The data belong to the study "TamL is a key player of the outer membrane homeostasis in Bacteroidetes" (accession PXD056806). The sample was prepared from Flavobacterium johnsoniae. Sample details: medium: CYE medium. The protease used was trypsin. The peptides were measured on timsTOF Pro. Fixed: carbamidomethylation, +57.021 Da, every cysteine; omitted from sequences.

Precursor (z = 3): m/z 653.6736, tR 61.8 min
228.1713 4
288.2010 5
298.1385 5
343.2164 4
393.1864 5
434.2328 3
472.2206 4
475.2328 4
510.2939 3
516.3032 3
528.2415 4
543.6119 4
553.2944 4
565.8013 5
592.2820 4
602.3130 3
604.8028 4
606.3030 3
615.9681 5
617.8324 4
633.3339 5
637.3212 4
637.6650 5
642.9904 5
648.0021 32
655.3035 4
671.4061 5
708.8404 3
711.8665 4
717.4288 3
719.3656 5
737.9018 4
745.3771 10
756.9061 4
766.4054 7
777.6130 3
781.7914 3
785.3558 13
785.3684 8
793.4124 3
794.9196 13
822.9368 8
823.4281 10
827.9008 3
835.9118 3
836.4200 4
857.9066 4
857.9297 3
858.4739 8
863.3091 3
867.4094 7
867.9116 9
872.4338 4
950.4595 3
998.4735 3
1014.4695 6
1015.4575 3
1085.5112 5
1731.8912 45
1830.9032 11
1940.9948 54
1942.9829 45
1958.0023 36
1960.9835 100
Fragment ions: 1731.8912 [y17] | 648.0021 [p-17(3+)] | 745.3771 [y6] | 858.4739 [y7] | 822.9368 [y16(2+)] | 288.2010 [y2] | 298.1385 [b3-17] | 756.9061 [y14-18(2+)] | 836.4200 [b17(2+)] | 827.9008 [b17-17(2+)] | 857.9297 [y17-17(2+)]
Putative peptide: QVSGGGGRPSFAIDNLDIR
Confidence: 90%
Elemental formula: C83H135N27O28 | Bonds covered: 5 of 18 | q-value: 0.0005 | From protein: Por secretion system C-terminal sorting domain-containing protein (SAMN05444388_10356, A0A1M5KFM8) | Location: 210-228